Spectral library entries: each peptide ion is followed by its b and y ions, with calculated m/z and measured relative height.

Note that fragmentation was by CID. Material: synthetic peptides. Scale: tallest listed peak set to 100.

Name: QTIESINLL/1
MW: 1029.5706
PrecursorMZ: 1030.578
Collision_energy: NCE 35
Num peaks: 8
472.313 24 y4
559.345 24 y5
672.356 34 b6
688.388 17 y6
786.399 34 b7
801.472 14 y7
899.483 100 b8
902.519 7 y8

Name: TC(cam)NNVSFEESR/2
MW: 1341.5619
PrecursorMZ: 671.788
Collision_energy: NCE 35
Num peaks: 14
262.086 15 b2
376.129 1 b3
391.194 8 y3
490.171 6 b4
520.236 13 y4
589.240 32 b5
621.264 5 y10++
667.305 2 y5
754.337 100 y6
823.340 2 b7
853.405 17 y7
952.383 2 b8
967.448 11 y8
1081.491 38 y9

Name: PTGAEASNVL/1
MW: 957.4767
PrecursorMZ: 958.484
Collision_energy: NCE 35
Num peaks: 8
327.166 2 b4
456.209 20 b5
527.246 20 b6
614.278 6 b7
632.325 4 y6
728.321 22 b8
827.389 100 b9
861.431 1 y9